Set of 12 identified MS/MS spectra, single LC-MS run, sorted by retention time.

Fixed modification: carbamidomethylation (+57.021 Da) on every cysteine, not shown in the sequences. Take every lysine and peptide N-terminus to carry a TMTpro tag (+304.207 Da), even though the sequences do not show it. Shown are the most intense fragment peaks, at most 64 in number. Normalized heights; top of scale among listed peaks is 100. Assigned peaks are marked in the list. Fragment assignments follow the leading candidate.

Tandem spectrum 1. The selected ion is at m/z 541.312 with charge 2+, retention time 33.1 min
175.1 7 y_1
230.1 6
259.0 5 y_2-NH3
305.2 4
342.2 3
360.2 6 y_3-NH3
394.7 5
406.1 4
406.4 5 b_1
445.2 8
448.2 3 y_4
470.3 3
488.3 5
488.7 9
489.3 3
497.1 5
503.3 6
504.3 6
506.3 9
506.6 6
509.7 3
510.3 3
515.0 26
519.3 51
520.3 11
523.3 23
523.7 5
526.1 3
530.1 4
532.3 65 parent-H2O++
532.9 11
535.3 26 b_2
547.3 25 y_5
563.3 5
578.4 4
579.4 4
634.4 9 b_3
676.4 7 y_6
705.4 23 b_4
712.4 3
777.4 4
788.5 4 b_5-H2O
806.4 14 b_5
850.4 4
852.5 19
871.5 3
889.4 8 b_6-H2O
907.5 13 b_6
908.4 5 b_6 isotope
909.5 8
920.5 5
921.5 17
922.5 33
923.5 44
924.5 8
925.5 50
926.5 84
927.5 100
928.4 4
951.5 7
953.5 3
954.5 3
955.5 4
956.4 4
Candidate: TEVATTR
How sure: almost certain
Alternatives: none
Modified residues: only the fixed ones
Source protein: Transcriptional regulator, TetR family (KY5_3367c, A0A291QA88)

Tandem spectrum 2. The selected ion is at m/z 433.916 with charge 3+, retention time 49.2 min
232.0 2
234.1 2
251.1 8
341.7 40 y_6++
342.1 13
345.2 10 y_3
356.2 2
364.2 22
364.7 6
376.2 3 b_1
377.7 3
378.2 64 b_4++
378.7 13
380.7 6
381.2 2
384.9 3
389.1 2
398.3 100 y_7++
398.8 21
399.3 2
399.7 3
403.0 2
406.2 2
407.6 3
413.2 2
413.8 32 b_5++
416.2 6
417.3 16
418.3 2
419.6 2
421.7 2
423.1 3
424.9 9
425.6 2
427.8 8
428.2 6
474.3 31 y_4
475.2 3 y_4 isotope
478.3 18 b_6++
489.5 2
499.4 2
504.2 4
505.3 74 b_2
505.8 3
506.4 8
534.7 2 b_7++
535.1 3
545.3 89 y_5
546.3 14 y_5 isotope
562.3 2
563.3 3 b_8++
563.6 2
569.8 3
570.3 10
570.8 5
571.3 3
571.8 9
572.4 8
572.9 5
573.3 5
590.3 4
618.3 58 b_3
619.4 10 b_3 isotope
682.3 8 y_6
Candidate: AELHAELGR
How sure: almost certain
Alternatives: none
Modified residues: only the fixed ones
Source protein: Tetratricopeptide repeat protein (KY5_5618c, A0A291QGJ7)

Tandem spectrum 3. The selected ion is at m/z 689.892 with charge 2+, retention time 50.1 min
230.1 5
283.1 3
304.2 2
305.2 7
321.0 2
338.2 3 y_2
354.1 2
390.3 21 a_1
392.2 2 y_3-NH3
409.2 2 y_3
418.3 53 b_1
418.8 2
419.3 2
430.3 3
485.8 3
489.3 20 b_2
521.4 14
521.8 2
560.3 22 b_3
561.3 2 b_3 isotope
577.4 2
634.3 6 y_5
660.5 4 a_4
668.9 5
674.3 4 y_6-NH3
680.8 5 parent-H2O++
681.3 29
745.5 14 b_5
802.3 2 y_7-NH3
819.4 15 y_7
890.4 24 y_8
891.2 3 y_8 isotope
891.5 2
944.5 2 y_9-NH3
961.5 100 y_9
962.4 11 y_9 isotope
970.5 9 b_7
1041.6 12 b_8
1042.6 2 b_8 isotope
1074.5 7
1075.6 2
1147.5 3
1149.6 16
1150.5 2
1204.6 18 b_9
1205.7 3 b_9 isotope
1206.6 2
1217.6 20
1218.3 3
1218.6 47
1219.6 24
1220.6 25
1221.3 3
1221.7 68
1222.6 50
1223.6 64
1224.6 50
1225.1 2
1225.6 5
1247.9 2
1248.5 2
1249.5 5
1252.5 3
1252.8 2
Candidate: IAAQGPQAYR
How sure: almost certain
Alternatives: none
Modified residues: only the fixed ones
Source protein: Alkaline phosphatase (KY5_4199c, A0A291QCJ4)

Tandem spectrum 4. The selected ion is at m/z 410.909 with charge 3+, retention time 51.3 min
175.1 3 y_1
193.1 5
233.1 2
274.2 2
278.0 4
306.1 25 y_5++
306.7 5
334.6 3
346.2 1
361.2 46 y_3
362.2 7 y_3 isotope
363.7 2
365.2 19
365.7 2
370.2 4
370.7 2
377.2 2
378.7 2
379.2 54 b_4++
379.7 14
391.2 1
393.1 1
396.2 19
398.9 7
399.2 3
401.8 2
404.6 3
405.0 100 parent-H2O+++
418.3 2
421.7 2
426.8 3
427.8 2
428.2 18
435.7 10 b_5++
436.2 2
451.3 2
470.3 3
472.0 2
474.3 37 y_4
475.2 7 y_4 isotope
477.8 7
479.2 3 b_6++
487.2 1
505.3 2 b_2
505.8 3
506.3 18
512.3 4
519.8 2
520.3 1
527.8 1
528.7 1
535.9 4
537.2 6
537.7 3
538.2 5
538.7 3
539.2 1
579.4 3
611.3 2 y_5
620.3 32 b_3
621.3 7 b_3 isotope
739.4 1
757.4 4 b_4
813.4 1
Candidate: LSDHISVR
How sure: almost certain
Alternatives: none
Modified residues: only the fixed ones
Source protein: Glutamate permease (KY5_5907c, A0A291QHK8)

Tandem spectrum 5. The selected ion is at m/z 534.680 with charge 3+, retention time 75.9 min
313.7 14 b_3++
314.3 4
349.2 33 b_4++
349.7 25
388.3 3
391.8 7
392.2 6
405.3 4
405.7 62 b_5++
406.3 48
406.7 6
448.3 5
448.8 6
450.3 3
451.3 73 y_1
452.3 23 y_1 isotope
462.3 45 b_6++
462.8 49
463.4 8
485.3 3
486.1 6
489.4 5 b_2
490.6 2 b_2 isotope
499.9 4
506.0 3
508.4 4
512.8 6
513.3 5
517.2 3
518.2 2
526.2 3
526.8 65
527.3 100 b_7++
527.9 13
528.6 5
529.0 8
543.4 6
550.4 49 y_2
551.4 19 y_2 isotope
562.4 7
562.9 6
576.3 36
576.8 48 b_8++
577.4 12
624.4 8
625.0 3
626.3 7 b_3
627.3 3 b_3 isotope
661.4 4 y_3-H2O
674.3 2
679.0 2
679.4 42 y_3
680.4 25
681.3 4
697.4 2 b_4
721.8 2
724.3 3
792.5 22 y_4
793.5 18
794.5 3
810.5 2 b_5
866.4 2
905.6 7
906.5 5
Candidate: LAHALLEVK
How sure: almost certain
Alternatives: none
Modified residues: only the fixed ones
Source protein: Recombination protein RecR (recR, A0A291QCF3)

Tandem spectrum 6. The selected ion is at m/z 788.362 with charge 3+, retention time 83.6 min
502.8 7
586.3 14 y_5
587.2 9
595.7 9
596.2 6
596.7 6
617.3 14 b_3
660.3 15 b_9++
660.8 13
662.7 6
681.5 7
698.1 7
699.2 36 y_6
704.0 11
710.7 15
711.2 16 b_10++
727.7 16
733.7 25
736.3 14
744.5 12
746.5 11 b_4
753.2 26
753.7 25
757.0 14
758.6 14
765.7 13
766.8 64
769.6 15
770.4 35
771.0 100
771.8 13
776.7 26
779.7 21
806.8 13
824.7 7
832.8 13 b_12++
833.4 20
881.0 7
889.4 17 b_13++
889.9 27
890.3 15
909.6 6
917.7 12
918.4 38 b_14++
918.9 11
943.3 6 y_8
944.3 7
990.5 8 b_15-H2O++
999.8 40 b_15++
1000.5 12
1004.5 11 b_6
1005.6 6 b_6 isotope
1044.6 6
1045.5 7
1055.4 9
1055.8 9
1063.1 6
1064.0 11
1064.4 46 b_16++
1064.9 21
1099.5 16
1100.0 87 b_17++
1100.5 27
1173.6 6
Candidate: QALEEEGEETEDLGYEAF
How sure: highly likely
Alternatives: none
Modified residues: only the fixed ones
Source protein: Regulatory protein RecX (recX, A0A291QGS7)

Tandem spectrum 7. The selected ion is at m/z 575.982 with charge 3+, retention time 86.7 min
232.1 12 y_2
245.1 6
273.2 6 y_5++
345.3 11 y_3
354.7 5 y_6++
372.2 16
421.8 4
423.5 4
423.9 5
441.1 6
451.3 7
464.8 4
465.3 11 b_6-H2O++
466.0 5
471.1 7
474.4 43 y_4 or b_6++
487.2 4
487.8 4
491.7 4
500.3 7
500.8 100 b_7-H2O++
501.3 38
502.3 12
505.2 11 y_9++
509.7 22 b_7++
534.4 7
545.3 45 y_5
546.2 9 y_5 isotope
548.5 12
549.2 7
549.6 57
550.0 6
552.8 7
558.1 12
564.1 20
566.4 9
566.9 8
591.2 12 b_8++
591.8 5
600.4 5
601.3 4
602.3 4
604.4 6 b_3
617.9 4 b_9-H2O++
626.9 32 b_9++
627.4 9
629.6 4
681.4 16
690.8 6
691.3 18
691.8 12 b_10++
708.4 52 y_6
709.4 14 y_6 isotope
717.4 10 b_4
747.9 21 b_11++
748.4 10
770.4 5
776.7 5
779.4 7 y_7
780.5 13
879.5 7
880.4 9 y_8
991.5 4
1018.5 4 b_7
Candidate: ALDLETAYAELGR
How sure: almost certain
Alternatives: none
Modified residues: only the fixed ones
Source protein: ATPase component of ABC transporter (KY5_0005c, A0A291QNM4)

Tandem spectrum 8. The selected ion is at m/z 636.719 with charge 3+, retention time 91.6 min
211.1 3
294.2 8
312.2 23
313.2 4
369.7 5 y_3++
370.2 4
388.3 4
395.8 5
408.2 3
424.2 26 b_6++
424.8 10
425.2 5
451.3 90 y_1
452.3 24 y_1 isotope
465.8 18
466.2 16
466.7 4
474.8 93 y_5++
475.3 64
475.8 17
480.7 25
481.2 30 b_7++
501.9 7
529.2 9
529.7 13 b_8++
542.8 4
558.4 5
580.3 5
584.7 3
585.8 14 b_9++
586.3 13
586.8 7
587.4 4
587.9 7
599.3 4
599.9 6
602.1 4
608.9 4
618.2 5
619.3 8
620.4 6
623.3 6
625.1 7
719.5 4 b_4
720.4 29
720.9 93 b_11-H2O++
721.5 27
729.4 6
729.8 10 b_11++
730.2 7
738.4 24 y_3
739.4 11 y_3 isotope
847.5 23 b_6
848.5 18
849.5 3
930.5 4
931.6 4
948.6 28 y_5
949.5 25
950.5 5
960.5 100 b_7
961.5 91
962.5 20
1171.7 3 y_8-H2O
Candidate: TALEAGLPLTWK
How sure: highly likely
Alternatives: none
Modified residues: only the fixed ones
Source protein: DNA-directed RNA polymerase specialized sigma24 family protein (KY5_2215, A0A291Q6W4)

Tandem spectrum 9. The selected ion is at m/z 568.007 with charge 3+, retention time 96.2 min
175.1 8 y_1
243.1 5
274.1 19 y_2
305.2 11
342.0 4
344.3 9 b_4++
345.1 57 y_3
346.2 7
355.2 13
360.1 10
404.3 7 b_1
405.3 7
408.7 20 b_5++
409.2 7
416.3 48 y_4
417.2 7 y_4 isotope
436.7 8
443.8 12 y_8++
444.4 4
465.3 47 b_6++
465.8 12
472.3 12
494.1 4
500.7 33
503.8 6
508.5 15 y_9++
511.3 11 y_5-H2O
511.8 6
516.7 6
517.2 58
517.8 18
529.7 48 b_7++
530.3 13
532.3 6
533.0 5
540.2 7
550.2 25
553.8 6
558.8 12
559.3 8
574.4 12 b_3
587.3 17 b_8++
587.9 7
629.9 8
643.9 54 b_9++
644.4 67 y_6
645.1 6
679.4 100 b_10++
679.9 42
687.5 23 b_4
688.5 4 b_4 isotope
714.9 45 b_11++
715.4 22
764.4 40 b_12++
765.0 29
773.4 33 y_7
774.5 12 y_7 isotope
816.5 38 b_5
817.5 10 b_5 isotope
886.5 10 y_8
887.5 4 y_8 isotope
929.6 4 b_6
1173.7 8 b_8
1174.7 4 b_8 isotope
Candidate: VGLIELEDIAAVR
How sure: almost certain
Alternatives: none
Modified residues: only the fixed ones

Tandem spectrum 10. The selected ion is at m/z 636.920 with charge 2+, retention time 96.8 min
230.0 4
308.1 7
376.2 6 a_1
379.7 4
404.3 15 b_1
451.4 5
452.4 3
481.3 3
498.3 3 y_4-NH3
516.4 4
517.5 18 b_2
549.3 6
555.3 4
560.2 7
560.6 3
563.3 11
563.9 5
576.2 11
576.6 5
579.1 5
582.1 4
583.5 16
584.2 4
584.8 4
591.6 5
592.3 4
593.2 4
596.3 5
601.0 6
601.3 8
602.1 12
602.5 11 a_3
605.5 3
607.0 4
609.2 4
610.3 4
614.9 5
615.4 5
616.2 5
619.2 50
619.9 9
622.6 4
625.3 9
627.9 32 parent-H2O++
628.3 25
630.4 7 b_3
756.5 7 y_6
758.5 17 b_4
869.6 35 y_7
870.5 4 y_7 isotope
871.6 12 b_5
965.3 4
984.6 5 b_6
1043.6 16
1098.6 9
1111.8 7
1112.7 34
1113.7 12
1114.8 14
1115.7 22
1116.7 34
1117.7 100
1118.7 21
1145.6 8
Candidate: VILQLLNR
How sure: almost certain
Alternatives: none
Modified residues: only the fixed ones
Source protein: Adenosylhomocysteinase (ahcY, A0A291Q9P7)

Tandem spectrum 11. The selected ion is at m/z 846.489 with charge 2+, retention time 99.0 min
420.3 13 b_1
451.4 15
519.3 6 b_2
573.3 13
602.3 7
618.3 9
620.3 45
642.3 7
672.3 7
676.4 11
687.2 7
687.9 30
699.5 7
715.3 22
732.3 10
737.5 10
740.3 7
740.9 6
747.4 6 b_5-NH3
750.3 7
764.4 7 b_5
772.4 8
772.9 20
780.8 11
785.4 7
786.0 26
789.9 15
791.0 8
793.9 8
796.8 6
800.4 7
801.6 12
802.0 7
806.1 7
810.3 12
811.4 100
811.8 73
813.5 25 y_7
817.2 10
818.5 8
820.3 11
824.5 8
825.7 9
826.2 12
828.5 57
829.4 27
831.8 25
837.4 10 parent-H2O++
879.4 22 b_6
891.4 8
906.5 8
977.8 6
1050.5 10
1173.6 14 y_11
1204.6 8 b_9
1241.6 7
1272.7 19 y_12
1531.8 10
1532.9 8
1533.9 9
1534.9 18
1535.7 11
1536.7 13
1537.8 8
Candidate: DVGMGDLVLLSIR
How sure: highly likely
Alternatives: none
Modified residues: only the fixed ones
Source protein: Transcriptional regulator, TetR family (KY5_7343, A0A291QKY8)

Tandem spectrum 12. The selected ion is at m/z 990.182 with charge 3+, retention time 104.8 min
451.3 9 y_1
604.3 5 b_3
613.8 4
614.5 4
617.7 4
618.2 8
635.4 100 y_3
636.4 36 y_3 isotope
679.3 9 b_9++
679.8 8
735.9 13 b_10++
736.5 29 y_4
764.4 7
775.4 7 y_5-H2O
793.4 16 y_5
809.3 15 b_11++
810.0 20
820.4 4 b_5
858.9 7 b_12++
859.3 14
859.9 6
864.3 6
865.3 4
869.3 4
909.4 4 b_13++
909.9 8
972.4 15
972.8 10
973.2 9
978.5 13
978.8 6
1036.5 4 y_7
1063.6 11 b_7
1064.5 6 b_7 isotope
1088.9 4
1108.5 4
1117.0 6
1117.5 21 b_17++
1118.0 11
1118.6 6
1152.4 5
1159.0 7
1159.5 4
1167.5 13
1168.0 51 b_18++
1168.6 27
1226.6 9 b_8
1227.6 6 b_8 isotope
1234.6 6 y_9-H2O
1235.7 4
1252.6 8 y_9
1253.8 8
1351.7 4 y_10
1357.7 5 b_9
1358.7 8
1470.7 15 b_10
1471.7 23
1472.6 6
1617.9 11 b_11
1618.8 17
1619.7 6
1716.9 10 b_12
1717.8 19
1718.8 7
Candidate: SLVESGWYMLFVTDDQGTPSK
How sure: almost certain
Alternatives: none
Modified residues: only the fixed ones
Source protein: Putative secreted protein (KY5_2989, A0A291Q938)

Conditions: Derived from Streptomyces formicae. Sample conditions: material: whole-cell biomass; medium: SFM agar; time: 5 days growth. Digestion enzyme: trypsin. Run on Orbitrap Eclipse, fragmented with CID. Fragment m/z values are accurate only to about 0.5.